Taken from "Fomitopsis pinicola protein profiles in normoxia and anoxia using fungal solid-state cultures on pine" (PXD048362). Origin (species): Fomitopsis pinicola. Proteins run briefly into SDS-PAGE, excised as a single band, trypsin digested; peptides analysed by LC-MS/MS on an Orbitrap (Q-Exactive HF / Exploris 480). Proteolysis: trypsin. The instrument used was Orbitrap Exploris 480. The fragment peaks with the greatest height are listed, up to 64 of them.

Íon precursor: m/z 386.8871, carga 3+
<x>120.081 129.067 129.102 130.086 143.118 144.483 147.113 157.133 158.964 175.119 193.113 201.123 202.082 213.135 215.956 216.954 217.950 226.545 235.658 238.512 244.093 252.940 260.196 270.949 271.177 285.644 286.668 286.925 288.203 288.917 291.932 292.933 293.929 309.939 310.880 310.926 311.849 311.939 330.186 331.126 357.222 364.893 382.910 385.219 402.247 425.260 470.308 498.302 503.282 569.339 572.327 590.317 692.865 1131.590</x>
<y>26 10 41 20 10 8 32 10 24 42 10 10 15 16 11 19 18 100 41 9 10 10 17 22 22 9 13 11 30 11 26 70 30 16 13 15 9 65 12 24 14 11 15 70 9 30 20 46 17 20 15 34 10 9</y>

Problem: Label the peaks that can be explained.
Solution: 147.113 (y1 +K), 260.196 (y2 +L), 503.282 (y4 +NE), 590.317 (y5 +S), 385.219 (b3 +LRD), 193.113 (b3++), 498.302 (b4 +I), 569.339 (b5 +A), 129.102 (y1-H2O), 130.086 (y1-NH3), 357.222 (a3), 470.308 (a4), 331.126 (int. SNE)

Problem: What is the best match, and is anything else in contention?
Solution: LRDIASNELK (prob. 99%)

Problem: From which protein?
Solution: Heat shock protein 70 (FOMPIDRAFT_1025113, S8DVH0, Fomitopsis schrenkii), residues 125 to 134.

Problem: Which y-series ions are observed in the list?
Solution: y1, y2, y4 and y5.

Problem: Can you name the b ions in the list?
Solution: b3, b4 and b5.

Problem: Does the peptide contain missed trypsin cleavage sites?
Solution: The peptide has 1, after R2.